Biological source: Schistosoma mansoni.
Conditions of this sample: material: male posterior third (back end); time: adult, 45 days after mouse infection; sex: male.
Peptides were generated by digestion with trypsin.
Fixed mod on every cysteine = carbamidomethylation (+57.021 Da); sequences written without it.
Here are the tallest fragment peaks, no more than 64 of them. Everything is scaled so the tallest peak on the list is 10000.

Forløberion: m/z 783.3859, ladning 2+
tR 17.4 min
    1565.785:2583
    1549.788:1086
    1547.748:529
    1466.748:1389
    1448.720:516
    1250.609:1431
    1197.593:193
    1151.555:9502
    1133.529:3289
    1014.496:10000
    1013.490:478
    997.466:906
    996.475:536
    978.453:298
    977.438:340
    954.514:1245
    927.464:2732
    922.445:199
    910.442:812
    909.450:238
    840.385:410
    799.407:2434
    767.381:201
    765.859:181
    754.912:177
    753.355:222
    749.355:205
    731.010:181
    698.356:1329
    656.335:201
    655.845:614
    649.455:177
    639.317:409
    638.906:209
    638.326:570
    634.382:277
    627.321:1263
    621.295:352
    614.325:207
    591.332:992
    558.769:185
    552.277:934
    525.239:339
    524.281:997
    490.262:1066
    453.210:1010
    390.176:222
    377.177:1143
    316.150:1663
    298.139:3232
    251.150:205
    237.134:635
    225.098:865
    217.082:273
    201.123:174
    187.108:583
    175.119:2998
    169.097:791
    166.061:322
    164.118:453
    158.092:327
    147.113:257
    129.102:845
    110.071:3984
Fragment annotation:
175.119	y1 +R
377.177	y3 +SD
490.262	y4 +L
627.321	y5 +H
698.356	y6 +A
799.407	y7 +T
927.464	y8 +Q
1014.496	y9 +S
1151.555	y10 +H
187.108	b2 +VS
316.150	b3 +E
552.277	b5 +VH
158.092	y1-17
909.450	y8-18
910.442	y8-17
997.466	y9-17
169.097	b2-18
298.139	b3-18
621.295	b6-18
749.355	b7-18
524.281	a5
201.123	int. LS
217.082	int. SE
225.098	int. HS
237.134	int. VH
251.150	int. HL
453.210	int. SEVH
110.071	imm H
Suggested sequence: VSEVHSQTAHLSDR (99%)
Formula: C64H104N22O24 | Theoretical neutral mass: 1564.7594 Da | Intensity explained: 70% | Protein match: Putative ribonucleic acid binding protein S1 (G4VJB4) | Taxon: Schistosoma mansoni